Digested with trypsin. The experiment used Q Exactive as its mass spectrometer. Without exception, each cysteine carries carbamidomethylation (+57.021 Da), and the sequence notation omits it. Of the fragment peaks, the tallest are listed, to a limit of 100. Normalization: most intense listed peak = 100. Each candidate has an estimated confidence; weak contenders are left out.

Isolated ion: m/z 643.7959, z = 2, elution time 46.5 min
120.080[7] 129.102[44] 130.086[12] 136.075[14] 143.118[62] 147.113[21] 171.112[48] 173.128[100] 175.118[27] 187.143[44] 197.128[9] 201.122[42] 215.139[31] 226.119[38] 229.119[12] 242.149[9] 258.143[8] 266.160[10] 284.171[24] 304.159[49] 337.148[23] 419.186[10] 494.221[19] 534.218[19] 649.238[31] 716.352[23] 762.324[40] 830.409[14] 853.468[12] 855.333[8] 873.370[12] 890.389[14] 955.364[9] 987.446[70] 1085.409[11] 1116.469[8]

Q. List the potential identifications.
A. AVEPQLDDDER
Estimated probability: 99%
Runners-up: none

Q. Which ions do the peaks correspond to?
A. 143.118 [a2], 171.112 [b2], 175.118 [y1], 201.122 [int. VE-CO], 226.119 [int. PQ], 229.119 [int. VE], 242.149 [int. QL], 304.159 [y2], 419.186 [y3], 494.221 [y8²⁺], 534.218 [y4], 649.238 [y5], 762.324 [y6], 873.370 [y7-NH3], 890.389 [y7], 987.446 [y8], 1116.469 [y9]

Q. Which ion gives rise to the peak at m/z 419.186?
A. The ion y3 accounts for m/z 419.186: the last 3 residues (DER), charge 1+.